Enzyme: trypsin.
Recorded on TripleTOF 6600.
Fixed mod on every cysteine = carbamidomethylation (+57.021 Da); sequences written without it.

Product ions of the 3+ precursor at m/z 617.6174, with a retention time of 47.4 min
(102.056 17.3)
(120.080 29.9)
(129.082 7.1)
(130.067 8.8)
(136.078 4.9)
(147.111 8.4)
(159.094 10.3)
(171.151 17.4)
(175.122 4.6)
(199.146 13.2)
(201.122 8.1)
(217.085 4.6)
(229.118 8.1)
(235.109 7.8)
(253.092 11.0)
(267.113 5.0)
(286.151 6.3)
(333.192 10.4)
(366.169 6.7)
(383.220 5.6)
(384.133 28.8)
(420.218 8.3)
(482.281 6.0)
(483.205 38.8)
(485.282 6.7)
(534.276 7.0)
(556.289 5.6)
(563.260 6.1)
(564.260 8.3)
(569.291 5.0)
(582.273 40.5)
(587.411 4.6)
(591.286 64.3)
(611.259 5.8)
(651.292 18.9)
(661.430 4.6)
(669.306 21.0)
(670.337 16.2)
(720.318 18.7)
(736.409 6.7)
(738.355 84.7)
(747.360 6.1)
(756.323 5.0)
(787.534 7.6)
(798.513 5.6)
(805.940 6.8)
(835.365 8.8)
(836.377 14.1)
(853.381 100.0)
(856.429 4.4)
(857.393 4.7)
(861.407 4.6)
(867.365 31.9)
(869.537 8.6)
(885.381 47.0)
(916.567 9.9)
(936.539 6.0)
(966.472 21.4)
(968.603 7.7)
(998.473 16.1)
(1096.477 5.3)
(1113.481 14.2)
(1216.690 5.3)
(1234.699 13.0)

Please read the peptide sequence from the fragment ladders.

The neutral mass is 1849.830 Da for the 3+ precursor at m/z 617.6174.

y series (read from the C-terminus; start 19.018, water plus a proton):
y1 147.111: +128.093 = K
y2 333.192: +186.081 = W
y3 420.218: +87.026 = S
y4 534.276: +114.058 = N
y5 591.286: +57.010 = G
y6 738.355: +147.069 = F
y7 853.381: +115.026 = D
y8 966.472: +113.091 = L/I
From the last y ion up to MH+: 884.37 = a gap that this step does not resolve

Stepping through the b ions from the N-terminus, beginning from a proton (1.007):
b2 253.092: +252.085 = possibly D + H
b3 384.133: +131.041 = M
b4 483.205: +99.072 = V
b5 582.273: +99.068 = V
b6 669.306: +87.033 = S
b7 756.323: +87.017 = S
b8 885.381: +129.058 = E
b9 998.473: +113.092 = L/I
b10 1113.481: +115.008 = D

These singly charged ions give only part of the sequence: {252.085}MVVSSELDFGNSWK. Each L may be isoleucine.

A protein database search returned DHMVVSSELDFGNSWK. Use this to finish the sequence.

Gap 252.085 -> DH (252.086)
Whole peptide: calculated 1849.830 Da, measured 1849.830.

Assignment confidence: 99%
Explained peaks: 853.381 y7 | 738.355 y6 | 591.286 y5 | 885.381 b8 | 582.273 b5 | 483.205 b4 | 867.365 b8-18 | 120.080 imm(F) | 384.133 b3 | 966.472 y8 | 669.306 b6 | 651.292 b6-18 | 102.056 imm(E) | 998.473 b9 | 1113.481 b10 | 199.146 internal-VV | 253.092 b2 | 333.192 y2 | 159.094 imm(W) | 835.365 y7-18 | 147.111 y1 | 564.260 b5-18 | 420.218 y3 | 201.122 internal-LD-28 | 229.118 internal-LD | 534.276 y4 | 756.323 b7